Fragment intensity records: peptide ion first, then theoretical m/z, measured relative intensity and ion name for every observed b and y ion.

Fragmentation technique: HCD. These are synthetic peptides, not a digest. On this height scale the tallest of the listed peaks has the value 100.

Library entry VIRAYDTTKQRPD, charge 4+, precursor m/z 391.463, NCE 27
134.045; 5 y1 / 231.098; 4 y2 / 322.180; 5 y5(2+) / 369.261; 2 b3 / 372.704; 4 y6(2+) /
387.199; 4 y3 / 423.227; 13 y7(2+) / 450.897; 17 y11(3+) / 480.741; 5 y8(2+) / 488.592; 100 y12(3+) /
515.257; 18 y4 / 597.791; 2 y10(2+) / 643.352; 10 y5 / 744.400; 2 y6

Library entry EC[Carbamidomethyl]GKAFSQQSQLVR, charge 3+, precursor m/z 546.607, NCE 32
175.119; 27 y1 / 258.169; 1 y4(2+) / 274.187; 18 y2 / 290.081; 7 b2 / 301.685; 3 y5(2+) /
365.714; 1 y6(2+) / 387.271; 31 y3 / 475.197; 1 b4 / 515.330; 32 y4 / 546.793; 3 y9(2+) /
602.362; 100 y5 / 646.359; 2 y11(2+) / 674.870; 18 y12(2+) / 693.302; 3 b6 / 730.421; 53 y6 /
754.886; 6 y13(2+) / 780.334; 3 b7 / 858.479; 6 y7 / 908.393; 3 b8 / 945.511; 8 y8 /
1092.580; 5 y9 / 1163.617; 4 y10

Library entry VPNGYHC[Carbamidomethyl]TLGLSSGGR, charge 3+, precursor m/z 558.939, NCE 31
175.119; 6 y1 / 197.128; 14 b2 / 232.117; 2 y5(2+) / 288.659; 1 y6(2+) / 289.162; 10 y3 /
334.661; 1 b6(2+) / 368.193; 2 b4 / 376.194; 23 y4 / 414.677; 2 b7(2+) / 463.226; 73 y5 /
465.200; 14 b8(2+) / 550.253; 7 b10(2+) / 572.780; 15 y11(2+) / 576.310; 19 y6 / 633.331; 100 y7 /
668.315; 6 b6 / 682.822; 14 y13(2+) / 722.338; 2 b14(2+) / 739.844; 40 y14(2+) / 746.416; 28 y8 /
788.370; 72 y15(2+) / 847.463; 21 y9 / 929.393; 2 b8 / 1007.494; 17 y10 / 1099.499; 5 b10 /
1144.553; 6 y11

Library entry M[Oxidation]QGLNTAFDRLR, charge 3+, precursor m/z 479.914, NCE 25
175.119; 1 y1 / 222.656; 3 y3(2+) / 276.101; 9 b2 / 333.123; 2 b3 / 353.703; 2 y5(2+) /
389.222; 3 y6(2+) / 439.746; 10 y7(2+) / 444.304; 2 y3 / 496.767; 15 y8(2+) / 553.309; 16 y9(2+) /
581.820; 100 y10(2+) / 645.849; 16 y11(2+)

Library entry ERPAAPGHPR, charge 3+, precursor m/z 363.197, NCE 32
175.119; 38 y1 / 205.119; 30 y3(2+) / 233.630; 4 y4(2+) / 272.172; 100 y2 / 282.156; 39 y5(2+) /
286.151; 27 b2 / 409.231; 20 y3 / 454.241; 57 b4 / 466.252; 78 y4 / 525.278; 60 b5 /
563.305; 55 y5 / 634.342; 4 y6 / 679.352; 30 b7

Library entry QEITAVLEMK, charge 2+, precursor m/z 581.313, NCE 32
147.113; 43 y1 / 258.108; 30 b2 / 278.153; 64 y2 / 371.193; 9 b3 / 407.196; 23 y3 /
520.280; 48 y4 / 619.348; 48 y5 / 690.385; 57 y6 / 791.433; 100 y7 / 904.517; 50 y8

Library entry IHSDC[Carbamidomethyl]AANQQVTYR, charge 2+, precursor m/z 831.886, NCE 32
175.119; 11 y1 / 251.150; 84 b2 / 338.182; 17 y2 / 439.230; 14 y3 / 453.209; 7 b4 /
538.298; 7 y4 / 613.240; 4 b5 / 666.357; 7 y5 / 684.277; 5 b6 / 755.314; 5 b7 /
775.344; 67 y13(2+) / 794.416; 6 y6 / 869.357; 2 b8 / 908.458; 15 y7 / 979.496; 18 y8 /
997.416; 2 b9 / 1050.533; 13 y9 / 1125.474; 3 b10 / 1210.563; 23 y10 / 1224.543; 3 b11 /
1325.590; 26 y11 / 1412.622; 100 y12 / 1549.681; 1 y13